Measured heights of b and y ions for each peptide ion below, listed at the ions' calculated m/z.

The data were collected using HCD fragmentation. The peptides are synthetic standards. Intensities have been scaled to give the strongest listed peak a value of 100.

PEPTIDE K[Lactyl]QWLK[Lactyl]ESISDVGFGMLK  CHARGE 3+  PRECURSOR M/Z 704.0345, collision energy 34
147.11 33 y1
260.20 25 y2
329.18 73 b2
391.24 13 y3
414.73 15 b5(2+)
448.26 42 y4
515.26 76 b3
595.33 25 y5
628.35 55 b4
652.35 57 y6
751.42 42 y7
828.46 28 b5
866.44 39 y8
953.48 100 y9
955.49 27 y16(2+)
957.50 16 b6
1153.59 16 y11

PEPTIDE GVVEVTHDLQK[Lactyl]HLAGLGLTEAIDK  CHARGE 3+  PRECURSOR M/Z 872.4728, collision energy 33
147.11 60 y1
157.10 43 b2
256.17 59 b3
262.14 89 y2
288.16 7 y5(2+)
375.22 30 y3
385.21 58 b4
446.26 40 y4
484.28 8 b5
575.30 17 y5
585.32 13 b6
669.37 9 y13(2+)
676.35 25 y6
708.37 49 b12(2+)
722.38 10 b7
764.91 29 b13(2+)
800.43 23 b14(2+)
828.94 24 b15(2+)
837.41 28 b8
846.46 53 y8
885.48 18 b16(2+)
913.99 24 b17(2+)
947.52 12 y17(2+)
950.49 20 b9
959.54 17 y9
970.53 15 b18(2+)
1016.05 23 y18(2+)
1016.56 81 y10
1078.55 52 b10
1085.58 13 b20(2+)
1087.60 100 y11
1116.11 8 y20(2+)
1121.10 19 b21(2+)
1180.63 15 y21(2+)
1200.68 46 y12
1230.16 10 y22(2+)
1278.67 79 b11
1279.69 55 y23(2+)
1337.74 34 y13
1537.86 7 y14

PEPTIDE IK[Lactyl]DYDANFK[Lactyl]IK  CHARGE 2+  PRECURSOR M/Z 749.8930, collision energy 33
147.11 18 y1
260.20 19 y2
314.21 35 b2
429.23 25 b3
460.31 25 y3
607.38 15 y4
693.35 4 y10(2+)
707.32 2 b5
721.42 16 y5
778.36 2 b6
792.46 27 y6
907.49 26 y7
1039.47 7 b8
1070.55 40 y8
1185.58 100 y9
1385.69 12 y10

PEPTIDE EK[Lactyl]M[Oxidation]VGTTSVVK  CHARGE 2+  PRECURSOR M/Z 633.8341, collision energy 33
147.11 37 y1
246.18 23 y2
330.17 23 b2
345.25 8 y3
432.28 12 y4
477.20 6 b3
533.33 13 y5
634.38 15 y6
691.40 100 y7
790.47 49 y8
937.50 48 y9

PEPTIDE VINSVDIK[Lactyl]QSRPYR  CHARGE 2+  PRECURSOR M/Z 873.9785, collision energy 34
175.12 24 y1
213.16 11 b2
327.20 8 b3
414.23 5 b4
435.24 24 y3
535.30 6 b9(2+)
560.32 100 y8(2+)
628.33 7 b6
678.37 3 y5
710.88 7 y11(2+)
767.90 11 y12(2+)
824.44 5 y13(2+)
1006.54 5 y7
1119.63 5 y8
1234.65 7 y9
1312.72 8 b11
1534.80 4 y12